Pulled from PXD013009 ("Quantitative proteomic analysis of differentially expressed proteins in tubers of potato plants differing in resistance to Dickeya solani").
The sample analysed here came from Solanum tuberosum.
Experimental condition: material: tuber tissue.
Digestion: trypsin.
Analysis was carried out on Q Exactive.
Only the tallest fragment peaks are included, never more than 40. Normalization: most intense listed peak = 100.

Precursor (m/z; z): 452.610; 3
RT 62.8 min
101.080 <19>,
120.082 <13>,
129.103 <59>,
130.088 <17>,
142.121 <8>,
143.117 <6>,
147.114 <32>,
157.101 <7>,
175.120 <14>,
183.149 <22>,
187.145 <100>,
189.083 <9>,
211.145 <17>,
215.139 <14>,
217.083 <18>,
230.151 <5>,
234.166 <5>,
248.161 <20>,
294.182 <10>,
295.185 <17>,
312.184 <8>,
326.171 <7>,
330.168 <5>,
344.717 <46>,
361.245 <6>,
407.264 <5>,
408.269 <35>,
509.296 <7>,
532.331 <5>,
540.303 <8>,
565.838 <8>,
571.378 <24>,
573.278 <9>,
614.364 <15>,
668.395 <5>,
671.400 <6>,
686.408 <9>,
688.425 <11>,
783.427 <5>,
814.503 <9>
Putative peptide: KPLTIDPIFRR
Confidence: 99%
Chemical formula: C63H106N18O15; Calculated mass: 1354.8085 Da; Matched intensity: 19%; Bond coverage: 5 of 10; Precursor neutral mass: 1354.808 Da; Residues whose order the peaks leave open: T4-D6, P7-R10
Peak annotations: 120.082 is immonium F | 175.120 is y1 | 344.717 is y5(2+) | 509.296 is y8(2+) | 565.838 is y9(2+) | 614.364 is y10(2+) | 668.395 is b6 | 671.400 is y5-NH3 | 688.425 is y5